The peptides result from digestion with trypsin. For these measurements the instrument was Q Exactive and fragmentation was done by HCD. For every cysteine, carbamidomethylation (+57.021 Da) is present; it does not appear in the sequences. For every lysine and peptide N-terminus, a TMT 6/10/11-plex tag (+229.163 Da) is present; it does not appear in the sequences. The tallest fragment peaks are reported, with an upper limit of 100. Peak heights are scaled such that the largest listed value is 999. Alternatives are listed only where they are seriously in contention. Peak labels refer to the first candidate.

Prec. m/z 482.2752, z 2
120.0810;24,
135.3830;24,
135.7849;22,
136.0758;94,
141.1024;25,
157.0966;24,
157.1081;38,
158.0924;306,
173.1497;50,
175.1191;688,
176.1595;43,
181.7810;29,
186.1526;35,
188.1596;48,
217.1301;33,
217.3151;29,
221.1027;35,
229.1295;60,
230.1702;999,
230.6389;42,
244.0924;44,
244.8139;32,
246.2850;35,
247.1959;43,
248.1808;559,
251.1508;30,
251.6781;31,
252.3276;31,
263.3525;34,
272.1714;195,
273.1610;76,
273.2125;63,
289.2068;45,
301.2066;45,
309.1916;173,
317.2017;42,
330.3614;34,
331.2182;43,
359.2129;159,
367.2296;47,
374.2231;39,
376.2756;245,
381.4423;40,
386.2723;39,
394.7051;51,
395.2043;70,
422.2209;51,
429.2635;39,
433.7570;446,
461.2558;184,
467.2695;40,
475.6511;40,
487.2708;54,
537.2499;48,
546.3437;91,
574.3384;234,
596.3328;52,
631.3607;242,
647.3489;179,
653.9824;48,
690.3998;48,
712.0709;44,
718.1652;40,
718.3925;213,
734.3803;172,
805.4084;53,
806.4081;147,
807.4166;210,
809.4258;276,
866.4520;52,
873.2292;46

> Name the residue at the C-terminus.
Arginine (R)

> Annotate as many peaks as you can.
230.17: whole tag
175.12: y1
158.09: y1-NH3
631.36: b5
574.34: b4
718.39: b6
461.26: b3
647.35: y7
546.34: a4
229.13: y2-NH3
690.40: a6
289.21: a1
317.20: b1
374.22: b2
157.11: y1-H2O

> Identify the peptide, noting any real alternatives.
#1 SGSLGSAR (confidence 98%)

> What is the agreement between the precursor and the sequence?
The deviation from the calculated m/z of 482.2747 is +1.1 ppm.

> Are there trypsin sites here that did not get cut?
It has none.

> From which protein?
DENN domain-containing protein 4B (DENND4B, O75064), residues 961 to 968.

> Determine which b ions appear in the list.
b1, b2, b3, b4, b5 and b6.